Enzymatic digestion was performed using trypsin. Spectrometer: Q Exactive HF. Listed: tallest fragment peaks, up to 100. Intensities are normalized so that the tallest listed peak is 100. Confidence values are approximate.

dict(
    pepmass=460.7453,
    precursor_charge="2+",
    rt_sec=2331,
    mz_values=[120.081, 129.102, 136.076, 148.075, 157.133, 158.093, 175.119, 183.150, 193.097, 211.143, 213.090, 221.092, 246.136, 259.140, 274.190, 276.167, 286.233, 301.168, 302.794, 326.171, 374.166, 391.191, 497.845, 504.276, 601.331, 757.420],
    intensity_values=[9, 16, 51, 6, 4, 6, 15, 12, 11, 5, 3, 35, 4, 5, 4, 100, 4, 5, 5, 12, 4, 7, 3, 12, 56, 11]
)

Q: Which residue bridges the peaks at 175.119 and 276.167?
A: The two peaks differ by 101.048; this matches threonine (T), residue mass 101.048.

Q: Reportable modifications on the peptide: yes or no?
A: No modification to report.

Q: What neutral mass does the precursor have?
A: 919.476 Da, found by subtracting 1.00728 from the m/z and multiplying the difference by 2.

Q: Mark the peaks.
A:
ion	m/z
y1+ +R	175.119
y2+ +T	276.167
y3+ +D	391.191
y4+ +L	504.276
y5+ +P	601.331
y5++	301.168
y7+ +GV	757.420
b2+ +YG	221.092
y1-NH3+	158.093
y2-NH3+	259.140
y3-NH3+	374.166
a2+	193.097
int. PL-CO	183.150
int. PL	211.143
int. PLD	326.171
immonium Y	136.076

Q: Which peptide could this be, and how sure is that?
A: {"YGVPLDTR": "99%"}

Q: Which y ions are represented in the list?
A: y1, y2, y3, y4, y5 and y7.

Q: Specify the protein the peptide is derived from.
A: Glutaminase GtaA (An02g13750, A0AAJ6VTL1, Aspergillus niger), residues 608 to 615 (other genes whose proteins hold it: 9).